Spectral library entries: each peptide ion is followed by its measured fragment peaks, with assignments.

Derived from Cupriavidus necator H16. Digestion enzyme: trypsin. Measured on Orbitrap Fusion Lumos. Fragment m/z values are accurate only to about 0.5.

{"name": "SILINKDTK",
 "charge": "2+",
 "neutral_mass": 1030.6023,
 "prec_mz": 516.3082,
 "data": {"128.94": [0.08, "y(1)-H2O"],"130.01": 0.06,"147.02": [0.05, "y(1)"],"173.04": [1.00, "a(2)"],"185.04": 0.03,"199.09": 0.11,"200.02": 0.06,"201.02": [0.40, "b(2)"],"227.07": 0.08,"243.08": 0.05,"244.07": 0.04,"246.00": 0.04,"248.09": [0.42, "y(2)"],"269.95": 0.04,"290.92": 0.04,"314.08": [0.24, "b(3)"],"315.12": 0.07,"356.11": 0.04,"359.96": 0.04,"363.17": [0.04, "y(3)"],"373.04": 0.04,"376.65": 0.04,"383.22": 0.04,"385.97": 0.04,"391.93": 0.04,"399.11": 0.04,"400.75": 0.08,"406.85": 0.10,"416.11": [0.10, "y(7) 2+"],"416.62": 0.04,"417.68": 0.04,"419.95": 0.07,"427.17": [0.07, "b(4)"],"440.89": 0.04,"442.70": 0.04,"444.96": 0.04,"445.64": 0.03,"456.03": 0.07,"461.84": 0.06,"462.81": 0.04,"471.12": 0.15,"473.16": [0.05, "y(4)-H2O"],"479.86": 0.04,"480.73": 0.04,"491.20": [0.09, "y(4)"],"498.00": 0.07,"498.78": 0.10,"557.99": 0.04,"570.18": 0.03,"576.12": 0.07,"584.25": 0.15,"605.20": [0.23, "y(5)"],"605.55": 0.04,"685.26": 0.04,"703.35": 0.06,"718.28": [0.55, "y(6)"],"719.22": [0.06, "y(6) isotope"],"729.07": 0.04,"784.32": [0.30, "b(7)"],"785.33": [0.04, "b(7) isotope"],"791.21": 0.04,"813.32": [0.08, "y(7)-H2O"],"831.33": [0.68, "y(7)"],"832.41": [0.28, "y(7) isotope"]}}
Estimated probability: 99%

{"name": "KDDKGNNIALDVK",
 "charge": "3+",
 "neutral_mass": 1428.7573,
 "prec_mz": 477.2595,
 "data": {"129.05": [1.00, "y(1)-H2O"],"130.03": 0.19,"147.05": [0.36, "y(1)"],"185.04": 0.15,"222.10": 0.13,"246.07": [0.83, "y(2)"],"284.94": 0.12,"294.98": 0.38,"296.04": [0.44, "b(8) 3+"],"296.97": 0.13,"300.09": 0.24,"305.87": 0.13,"324.96": 0.12,"336.77": 0.13,"343.71": 0.15,"346.89": 0.16,"350.90": 0.13,"354.10": 0.18,"358.15": 0.12,"360.13": 0.14,"368.96": 0.22,"369.53": 0.29,"369.98": 0.13,"371.00": 0.27,"377.00": 0.14,"378.07": 0.19,"384.70": 0.16,"386.05": 0.21,"386.68": [0.13, "y(7) 2+ or b(7) 2+"],"394.99": 0.14,"401.35": 0.12,"402.91": 0.21,"412.49": 0.14,"414.75": 0.13,"420.75": 0.15,"426.19": 0.17,"427.99": 0.17,"429.09": 0.18,"429.55": 0.13,"431.82": 0.13,"440.75": 0.35,"441.81": 0.21,"443.90": [0.16, "y(8) 2+"],"447.66": 0.18,"457.10": 0.13,"458.83": 0.55,"459.22": 0.14,"471.43": [0.25, "precursor-H2O 3+"],"474.23": [0.14, "y(4)"],"528.19": 0.13,"545.20": [0.51, "y(5)"],"546.13": [0.15, "y(5) isotope"],"584.80": 0.16,"601.68": 0.28,"610.17": 0.18,"622.03": 0.26,"640.20": 0.12,"641.13": 0.13,"642.15": 0.12,"651.78": 0.13,"711.28": 0.25,"712.05": 0.12,"772.18": [0.14, "b(7) or y(7)"],"840.46": 0.15}}
Estimated probability: 99%

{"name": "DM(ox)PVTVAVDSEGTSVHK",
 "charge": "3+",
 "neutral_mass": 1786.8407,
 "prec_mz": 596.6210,
 "data": {"169.05": 0.49,"171.06": 0.30,"173.01": 0.19,"181.96": 1.00,"197.02": 0.20,"199.10": 0.15,"200.05": 0.22,"201.12": 0.43,"245.92": 0.48,"262.97": [0.75, "b(2)"],"271.97": 0.23,"283.08": 0.19,"284.06": [0.36, "y(2)"],"297.99": 0.26,"303.11": 0.17,"354.96": 0.20,"356.98": 0.36,"357.99": 0.24,"358.97": 0.39,"360.12": 0.15,"374.92": 0.21,"379.16": [0.17, "y(7) 2+"],"422.02": 0.16,"427.09": 0.20,"442.80": 0.14,"444.06": [0.17, "y(13) 3+"],"456.28": 0.17,"458.81": 0.18,"460.29": 0.21,"463.94": 0.16,"468.24": 0.43,"495.64": 0.18,"508.70": 0.19,"526.13": 0.15,"530.13": [0.37, "y(10) 2+"],"531.22": 0.15,"540.56": 0.27,"551.44": 0.14,"560.08": [0.18, "b(5)"],"560.91": 0.18,"565.07": [0.15, "y(11) 2+"],"567.27": 0.31,"578.69": 0.35,"628.25": [0.48, "y(6)"],"665.26": [0.18, "y(13) 2+"],"666.05": 0.15,"714.95": [0.19, "y(14) 2+"],"735.32": 0.20,"739.29": [0.15, "y(7)-H2O"],"745.15": 0.15,"757.16": [0.29, "y(7)"],"763.65": [0.37, "y(15) 2+"],"764.12": 0.22,"844.23": [0.18, "y(8)"],"845.36": 0.17,"893.33": 0.15,"959.28": [0.38, "y(9)"],"960.27": [0.17, "y(9) isotope"],"1058.31": [0.63, "y(10)"],"1059.28": [0.21, "y(10) isotope"],"1129.46": [0.71, "y(11)"],"1130.33": [0.22, "y(11) isotope"],"1329.47": [0.21, "y(13)"],"1330.60": [0.19, "y(13) isotope"]}}
Estimated probability: 99%